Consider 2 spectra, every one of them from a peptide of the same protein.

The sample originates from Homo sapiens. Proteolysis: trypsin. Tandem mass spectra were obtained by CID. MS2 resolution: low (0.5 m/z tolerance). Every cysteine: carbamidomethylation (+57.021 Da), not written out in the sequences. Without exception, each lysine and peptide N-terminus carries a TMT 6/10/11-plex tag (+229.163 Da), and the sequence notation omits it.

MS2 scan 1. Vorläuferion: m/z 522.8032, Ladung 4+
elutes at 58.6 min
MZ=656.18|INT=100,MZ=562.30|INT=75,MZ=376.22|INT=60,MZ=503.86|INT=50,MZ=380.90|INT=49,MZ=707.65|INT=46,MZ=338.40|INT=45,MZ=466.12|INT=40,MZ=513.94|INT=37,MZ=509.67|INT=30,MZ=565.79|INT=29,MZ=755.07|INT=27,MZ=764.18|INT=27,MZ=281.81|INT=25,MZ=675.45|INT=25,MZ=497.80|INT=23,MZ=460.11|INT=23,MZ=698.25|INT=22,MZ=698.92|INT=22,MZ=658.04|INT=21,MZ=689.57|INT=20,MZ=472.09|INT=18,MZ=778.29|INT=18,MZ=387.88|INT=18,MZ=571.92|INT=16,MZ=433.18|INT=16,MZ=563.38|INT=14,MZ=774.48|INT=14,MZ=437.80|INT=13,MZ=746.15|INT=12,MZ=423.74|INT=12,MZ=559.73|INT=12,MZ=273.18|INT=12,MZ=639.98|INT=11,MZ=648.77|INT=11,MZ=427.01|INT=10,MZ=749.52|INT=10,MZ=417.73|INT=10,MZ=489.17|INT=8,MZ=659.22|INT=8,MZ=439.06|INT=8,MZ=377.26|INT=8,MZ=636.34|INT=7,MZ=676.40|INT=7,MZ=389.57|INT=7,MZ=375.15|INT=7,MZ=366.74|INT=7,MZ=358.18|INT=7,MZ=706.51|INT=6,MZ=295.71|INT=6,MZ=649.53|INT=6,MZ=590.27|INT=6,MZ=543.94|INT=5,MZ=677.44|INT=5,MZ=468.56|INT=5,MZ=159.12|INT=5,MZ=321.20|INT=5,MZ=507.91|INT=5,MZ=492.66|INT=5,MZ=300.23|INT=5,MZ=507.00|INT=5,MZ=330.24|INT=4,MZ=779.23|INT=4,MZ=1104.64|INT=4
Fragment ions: 376.22 = y1 +K, 562.30 = y2 +W, 281.81 = y2^2+, 675.45 = y3 +I, 338.40 = y3^2+, 774.48 = y4 +V, 387.88 = y4^2+, 656.18 = y9^2+, 706.51 = y10^2+ +T, 489.17 = b2 +QM, 590.27 = b3 +T, 778.29 = b5 +ST, 1104.64 = b8 +PTQ, 658.04 = b10^2+ +PI, 707.65 = b11^2+ +V, 764.18 = b12^2+ +I, 543.94 = b8-18^2+, 648.77 = b10-18^2+, 755.07 = b12-18^2+, 330.24 = a1, 159.12 = imm. W, 377.26 = y1 M+1, 563.38 = y2 M+1, 676.40 = y3 M+1, 779.23 = b5 M+1
Ranked matches:
* QMTSTPTQPIVIWK [very strong, 99%]

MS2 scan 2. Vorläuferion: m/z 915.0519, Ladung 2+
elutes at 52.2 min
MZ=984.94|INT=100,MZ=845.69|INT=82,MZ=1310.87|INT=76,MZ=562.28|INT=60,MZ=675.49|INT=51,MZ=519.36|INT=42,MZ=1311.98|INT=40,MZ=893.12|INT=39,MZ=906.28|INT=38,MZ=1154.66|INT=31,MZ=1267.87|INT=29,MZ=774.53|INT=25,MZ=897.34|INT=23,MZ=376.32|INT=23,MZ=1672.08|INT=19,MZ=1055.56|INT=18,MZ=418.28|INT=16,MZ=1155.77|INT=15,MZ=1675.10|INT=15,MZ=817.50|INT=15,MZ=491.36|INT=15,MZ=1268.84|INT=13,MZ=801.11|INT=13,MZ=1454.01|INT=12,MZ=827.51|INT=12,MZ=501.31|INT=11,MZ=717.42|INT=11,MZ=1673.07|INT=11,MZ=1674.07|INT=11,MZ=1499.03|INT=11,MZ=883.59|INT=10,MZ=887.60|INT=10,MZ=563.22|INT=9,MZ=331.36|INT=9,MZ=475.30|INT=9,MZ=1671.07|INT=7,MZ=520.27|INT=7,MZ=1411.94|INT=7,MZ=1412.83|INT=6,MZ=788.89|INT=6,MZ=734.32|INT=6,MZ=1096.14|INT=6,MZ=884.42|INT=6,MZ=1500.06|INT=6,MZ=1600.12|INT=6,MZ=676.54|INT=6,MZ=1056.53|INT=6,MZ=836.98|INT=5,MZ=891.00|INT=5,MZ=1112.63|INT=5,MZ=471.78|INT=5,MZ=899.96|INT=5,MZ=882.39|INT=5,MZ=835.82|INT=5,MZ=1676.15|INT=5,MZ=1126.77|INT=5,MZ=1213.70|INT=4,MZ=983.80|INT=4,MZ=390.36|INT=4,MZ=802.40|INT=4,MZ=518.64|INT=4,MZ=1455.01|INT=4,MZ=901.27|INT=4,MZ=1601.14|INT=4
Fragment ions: 376.32 = y1 +K, 562.28 = y2 +W, 675.49 = y3 +I, 774.53 = y4 +V, 887.60 = y5 +I, 984.94 = y6 +P, 1112.63 = y7 +Q, 1213.70 = y8 +T, 1310.87 = y9 +P, 1411.94 = y10 +T, 1499.03 = y11 +S, 331.36 = b1 +T, 418.28 = b2 +S, 519.36 = b3 +T, 717.42 = b5 +PT, 845.69 = b6 +Q, 1055.56 = b8 +PI, 1154.66 = b9 +V, 1267.87 = b10 +I, 1454.01 = b11 +W, 501.31 = b3-18, 827.51 = b6-18, 390.36 = a2, 491.36 = a3, 817.50 = a6, 1126.77 = a9, 906.28 = parent-18^2+, 520.27 = b3 M+1, 563.22 = y2 M+1, 676.54 = y3 M+1, 1056.53 = b8 M+1, 1155.77 = b9 M+1, 1268.84 = b10 M+1, 1311.98 = y9 M+1, 1412.83 = y10 M+1, 1455.01 = b11 M+1, 1500.06 = y11 M+1
Ranked matches:
* TSTPTQPIVIWK [very strong, 99%]

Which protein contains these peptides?
Lipolysis-stimulated lipoprotein receptor (LSR, Q86X29).

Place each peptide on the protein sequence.
QMTSTPTQPIVIWK (114-127), TSTPTQPIVIWK (116-127).

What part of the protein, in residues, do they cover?
They cover 2% of the protein, 14 of its 649 residues.